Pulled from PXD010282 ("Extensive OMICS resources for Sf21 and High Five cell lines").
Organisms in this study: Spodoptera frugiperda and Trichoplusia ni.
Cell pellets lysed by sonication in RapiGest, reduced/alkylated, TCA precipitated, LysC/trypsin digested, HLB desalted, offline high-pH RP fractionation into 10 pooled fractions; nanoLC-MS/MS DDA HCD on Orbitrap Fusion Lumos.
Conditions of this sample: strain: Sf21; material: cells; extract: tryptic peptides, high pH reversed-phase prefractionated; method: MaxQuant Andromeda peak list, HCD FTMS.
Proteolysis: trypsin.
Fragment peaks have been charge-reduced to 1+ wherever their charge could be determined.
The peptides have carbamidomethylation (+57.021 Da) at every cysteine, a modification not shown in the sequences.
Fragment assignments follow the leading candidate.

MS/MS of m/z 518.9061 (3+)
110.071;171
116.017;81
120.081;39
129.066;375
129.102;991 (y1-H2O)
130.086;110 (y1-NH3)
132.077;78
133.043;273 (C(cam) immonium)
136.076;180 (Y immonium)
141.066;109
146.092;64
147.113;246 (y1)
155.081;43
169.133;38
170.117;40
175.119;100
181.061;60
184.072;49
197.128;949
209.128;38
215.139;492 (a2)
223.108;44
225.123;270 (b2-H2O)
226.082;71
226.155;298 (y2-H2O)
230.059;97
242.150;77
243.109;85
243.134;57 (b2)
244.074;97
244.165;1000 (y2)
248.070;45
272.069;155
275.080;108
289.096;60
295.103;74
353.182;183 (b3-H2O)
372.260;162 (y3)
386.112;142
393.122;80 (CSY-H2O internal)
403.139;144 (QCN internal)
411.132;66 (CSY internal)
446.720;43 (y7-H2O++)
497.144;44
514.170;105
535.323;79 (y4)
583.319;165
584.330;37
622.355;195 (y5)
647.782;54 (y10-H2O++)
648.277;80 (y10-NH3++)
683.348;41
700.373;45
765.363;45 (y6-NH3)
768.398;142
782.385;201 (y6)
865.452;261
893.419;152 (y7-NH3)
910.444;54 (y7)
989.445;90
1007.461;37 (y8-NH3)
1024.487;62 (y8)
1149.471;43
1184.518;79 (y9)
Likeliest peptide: ELQCNQCSYKPK
ID confidence: high
Mods: only the fixed ones; Chemical formula: C64H103N19O22S2; Theoretical neutral mass: 1553.6966 Da; Share of listed intensity explained: 57%; Cleavages seen: 10 of 11; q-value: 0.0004; Stretches of unproven order: E1-L2